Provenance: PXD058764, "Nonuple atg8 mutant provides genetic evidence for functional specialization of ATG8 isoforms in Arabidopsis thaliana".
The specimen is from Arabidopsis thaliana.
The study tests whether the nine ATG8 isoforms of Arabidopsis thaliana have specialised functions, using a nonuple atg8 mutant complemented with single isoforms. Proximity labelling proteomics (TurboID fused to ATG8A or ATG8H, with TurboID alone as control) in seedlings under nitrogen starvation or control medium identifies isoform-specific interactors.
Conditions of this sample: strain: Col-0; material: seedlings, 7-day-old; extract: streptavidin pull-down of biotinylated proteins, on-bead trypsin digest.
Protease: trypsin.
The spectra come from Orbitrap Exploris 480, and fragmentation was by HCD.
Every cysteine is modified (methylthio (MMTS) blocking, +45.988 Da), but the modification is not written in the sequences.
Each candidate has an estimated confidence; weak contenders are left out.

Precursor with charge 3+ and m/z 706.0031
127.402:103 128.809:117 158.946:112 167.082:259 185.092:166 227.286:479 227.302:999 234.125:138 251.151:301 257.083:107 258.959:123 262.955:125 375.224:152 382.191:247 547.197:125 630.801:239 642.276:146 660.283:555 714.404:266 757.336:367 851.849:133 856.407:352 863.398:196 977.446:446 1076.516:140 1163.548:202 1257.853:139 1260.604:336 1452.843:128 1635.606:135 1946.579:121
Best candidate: LHMYDPVPSVNCPLELDK (confidence 0.99)
Mods: only the fixed ones
Formula: C93H146N22O28S3
Theoretical neutral mass: 2114.9839 Da
Mass error: +1.7 ppm
Matched intensity: 60%
Bond coverage: 11 of 17
Observed mass: 2114.987 Da
Order taken from the database: L1-H2, Y4-D5, P13-E15, L16-K18
Fragment annotation: 660.28 b5 | 977.45 y8 | 757.34 b6 | 856.41 b7 | 1260.60 y11 | 251.15 b2 | 714.40 y6 | 167.08 int(PS-18) | 382.19 b3 | 630.80 y11^2 | 1163.55 y10 | 863.40 y7 | 185.09 int(PS) | 375.22 y3 | 642.28 b5-18 | 1076.52 y9 | 547.20 int(HMYD)